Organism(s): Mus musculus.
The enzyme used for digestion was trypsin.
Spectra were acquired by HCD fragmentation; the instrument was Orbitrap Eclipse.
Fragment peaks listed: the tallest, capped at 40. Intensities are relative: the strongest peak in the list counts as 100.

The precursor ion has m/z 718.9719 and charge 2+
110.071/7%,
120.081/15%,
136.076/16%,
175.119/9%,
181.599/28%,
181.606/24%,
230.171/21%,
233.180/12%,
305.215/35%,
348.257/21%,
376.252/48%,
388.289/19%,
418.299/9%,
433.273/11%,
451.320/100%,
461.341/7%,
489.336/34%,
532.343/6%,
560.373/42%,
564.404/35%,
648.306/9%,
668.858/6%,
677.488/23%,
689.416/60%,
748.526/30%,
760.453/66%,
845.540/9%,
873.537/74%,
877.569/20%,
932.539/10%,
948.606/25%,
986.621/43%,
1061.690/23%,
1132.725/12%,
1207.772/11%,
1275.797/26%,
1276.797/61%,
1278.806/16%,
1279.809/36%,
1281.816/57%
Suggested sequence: [TMTpro]-ALAEALIK[TMTpro]
Confidence: fairly confident, 90%
Also possible: [TMTpro]-ALAEAILK[TMTpro] (doubtful, 5%)
Modified residues: a TMTpro tag on the N-terminus and a TMTpro tag on K8; Molecular formula: C54[13C]14H119N11[15N]4O17; Monoisotopic mass: 1435.9259 Da; Error: +2.3 ppm; Explained intensity: 62%; Bonds covered: 7 of 7; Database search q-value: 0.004; Precursor neutral mass: 1435.929 Da
Assignments (top candidate): 305.215 [whole tag], 348.257 [a1], 376.252 [b1], 451.320 [y1], 461.341 [a2], 489.336 [b2], 560.373 [b3], 564.404 [y2], 677.488 [y3], 689.416 [b4], 748.526 [y4], 760.453 [b5], 845.540 [a6], 873.537 [b6], 877.569 [y5], 948.606 [y6], 986.621 [b7], 1061.690 [y7]